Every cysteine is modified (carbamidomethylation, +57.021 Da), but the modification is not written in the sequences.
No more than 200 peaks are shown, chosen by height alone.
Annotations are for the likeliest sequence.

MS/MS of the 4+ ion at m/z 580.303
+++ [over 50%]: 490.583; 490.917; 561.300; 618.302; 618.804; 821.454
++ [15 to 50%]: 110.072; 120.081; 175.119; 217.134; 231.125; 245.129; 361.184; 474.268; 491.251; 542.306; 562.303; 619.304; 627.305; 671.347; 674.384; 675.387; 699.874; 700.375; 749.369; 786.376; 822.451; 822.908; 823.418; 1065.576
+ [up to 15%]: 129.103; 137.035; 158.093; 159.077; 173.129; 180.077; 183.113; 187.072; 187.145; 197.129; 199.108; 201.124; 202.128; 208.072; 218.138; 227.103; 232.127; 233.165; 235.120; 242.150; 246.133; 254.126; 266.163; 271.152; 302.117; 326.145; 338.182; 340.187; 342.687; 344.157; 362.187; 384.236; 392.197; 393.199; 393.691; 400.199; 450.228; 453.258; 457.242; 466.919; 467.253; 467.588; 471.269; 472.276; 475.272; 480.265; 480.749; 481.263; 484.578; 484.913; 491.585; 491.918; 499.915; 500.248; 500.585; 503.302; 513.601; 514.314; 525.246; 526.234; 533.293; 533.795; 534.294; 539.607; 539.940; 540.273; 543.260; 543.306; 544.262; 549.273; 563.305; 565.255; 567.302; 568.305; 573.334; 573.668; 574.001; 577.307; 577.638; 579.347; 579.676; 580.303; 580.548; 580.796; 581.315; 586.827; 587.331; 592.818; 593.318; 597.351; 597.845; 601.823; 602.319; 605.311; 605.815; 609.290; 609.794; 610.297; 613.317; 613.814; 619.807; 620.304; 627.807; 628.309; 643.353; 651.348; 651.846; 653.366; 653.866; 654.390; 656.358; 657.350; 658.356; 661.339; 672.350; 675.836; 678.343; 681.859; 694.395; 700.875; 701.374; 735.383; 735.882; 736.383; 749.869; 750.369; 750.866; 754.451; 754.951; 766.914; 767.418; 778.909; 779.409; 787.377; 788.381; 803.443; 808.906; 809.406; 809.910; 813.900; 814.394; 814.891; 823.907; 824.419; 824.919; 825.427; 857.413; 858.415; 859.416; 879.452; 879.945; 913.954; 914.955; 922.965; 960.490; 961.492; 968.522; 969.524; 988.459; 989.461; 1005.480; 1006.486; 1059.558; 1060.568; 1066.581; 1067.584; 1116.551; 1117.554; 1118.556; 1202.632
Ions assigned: 175.119: y1, 361.184: y3, 474.268: y4, 561.300: y5, 674.384: y6, 821.454: y7, 968.522: y8, 1065.576: y9, 533.293: y9++, 1202.632: y10, 601.823: y10++, 766.914: y13++, 735.383: y19+++, 271.152: b2, 384.236: b3, 471.269: b4, 542.306: b5, 671.347: b6, 786.376: b7, 393.691: b7++, 857.413: b8, 988.459: b9, 1116.551: b10, 627.305: b11++, 675.836: b12++, 749.369: b13++, 499.915: b13+++, 822.908: b14++, 879.452: b15++, 922.965: b16++, 158.093: y1-NH3, 344.157: y3-NH3, 457.242: y4-NH3, 803.443: y7-H2O, 592.818: y10-H2O++, 254.126: b2-NH3, 453.258: b4-H2O, 618.302: b11-H2O++, 813.900: b14-H2O++, 913.954: b16-H2O++, 514.314: a5, 643.353: a6, 580.303: prec++++, 159.077: int. SA, 173.129: int. IS-CO, 183.113: int. IS-H2O, 187.072: int. DA, 201.124: int. IS, 217.134: int. PF-CO, 235.120: int. HP, 245.129: int. PF, 266.163: int. KH, 392.197: int. PFF, 110.072: imm. H, 120.081: imm. F, 202.128: int. IS isotope, 218.138: int. PF-CO isotope, 246.133: int. PF isotope, 362.187: y3 isotope, 393.199: int. PFF isotope, 472.276: b4 isotope, 475.272: y4 isotope, 500.248: b13+++ isotope, 500.585: b13+++ 2nd isotope, 533.795: y9++ isotope, 534.294: y9++ 2nd isotope, 543.306: b5 isotope, 562.303: y5 isotope, 563.305: y5 2nd isotope, 593.318: y10-H2O++ isotope, 618.804: b11-H2O++ isotope, 619.304: b11-H2O++ 2nd isotope, 619.807: b11-H2O++ 3rd isotope, 627.807: b11++ isotope, 628.309: b11++ 2nd isotope, 672.350: b6 isotope, 675.387: y6 isotope, 749.869: b13++ isotope, 750.369: b13++ 2nd isotope, 750.866: b13++ 3rd isotope, 767.418: y13++ isotope, 787.377: b7 isotope, 788.381: b7 2nd isotope, 822.451: y7 isotope, 858.415: b8 isotope, 859.416: b8 2nd isotope, 969.524: y8 isotope, 989.461: b9 isotope, 1066.581: y9 isotope, 1067.584: y9 2nd isotope, 1117.554: b10 isotope, 1118.556: b10 2nd isotope
Proposed sequence: NRISAEDAMKHPFFLSLGER
Certainty: 90%
Runners-up: none close
Chemical formula: C102H160N30O30S
Theoretical neutral mass: 2317.1637 Da
Backbone bonds with an ion: 18 of 19

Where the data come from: Species: Homo sapiens. The enzyme used for digestion was trypsin. Precursors were fragmented using HCD.